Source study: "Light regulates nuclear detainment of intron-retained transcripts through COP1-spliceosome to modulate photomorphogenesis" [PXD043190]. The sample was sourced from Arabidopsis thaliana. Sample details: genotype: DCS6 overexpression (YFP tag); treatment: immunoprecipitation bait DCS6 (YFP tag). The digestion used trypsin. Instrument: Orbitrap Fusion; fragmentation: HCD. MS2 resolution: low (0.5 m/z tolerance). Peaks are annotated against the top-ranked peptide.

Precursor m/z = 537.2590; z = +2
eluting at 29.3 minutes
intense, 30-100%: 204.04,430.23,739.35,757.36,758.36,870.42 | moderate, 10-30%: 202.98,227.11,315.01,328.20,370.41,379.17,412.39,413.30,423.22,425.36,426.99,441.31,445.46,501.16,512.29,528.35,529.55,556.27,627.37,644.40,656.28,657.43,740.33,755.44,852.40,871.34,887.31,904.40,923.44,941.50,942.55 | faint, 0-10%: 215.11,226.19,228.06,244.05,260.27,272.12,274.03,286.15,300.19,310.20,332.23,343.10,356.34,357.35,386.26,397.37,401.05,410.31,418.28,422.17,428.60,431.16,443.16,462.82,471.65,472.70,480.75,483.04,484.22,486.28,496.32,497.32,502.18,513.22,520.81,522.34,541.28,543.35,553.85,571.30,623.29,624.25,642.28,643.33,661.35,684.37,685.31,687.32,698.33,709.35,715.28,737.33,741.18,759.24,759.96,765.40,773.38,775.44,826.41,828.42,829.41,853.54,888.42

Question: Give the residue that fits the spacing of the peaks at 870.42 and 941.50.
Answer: Taking the difference yields 71.08, in agreement with alanine (A), residue mass 71.04.

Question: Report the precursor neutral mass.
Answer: 1072.503 Da, the result of (m/z minus 1.00728) times 2.

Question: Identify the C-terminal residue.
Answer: It is asparagine (N).

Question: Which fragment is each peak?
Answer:
* 204.04 = y2 +AN
* 418.28 = y4 +TL
* 644.40 = y6 +PE
* 887.31 = y8 +KD
* 430.23 = b4
* 656.28 = b6 +PE
* 757.36 = b7 +T
* 870.42 = b8 +L
* 941.50 = b9 +A
* 300.19 = y3-NH3
* 739.35 = b7-H2O
* 852.40 = b8-H2O
* 923.44 = b9-H2O
* 528.35 = parent-H2O++
* 431.16 = b4 isotope
* 657.43 = b6 isotope
* 758.36 = b7 isotope
* 853.54 = b8-H2O isotope
* 871.34 = b8 isotope
* 888.42 = y8 isotope
* 942.55 = b9 isotope

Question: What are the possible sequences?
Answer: DAKDPETLAN
Certainty: 0.99

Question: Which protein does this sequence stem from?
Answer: Coatomer subunit epsilon-1 (At1g30630, Q9SA78), residues 236 to 245; it is shared, with other genes numbering 3.

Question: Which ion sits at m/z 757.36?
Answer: Peak m/z 757.36 -> b7: the first 7 residues (DAKDPET), charge 1+.

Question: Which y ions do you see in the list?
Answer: y2, y4, y6 and y8.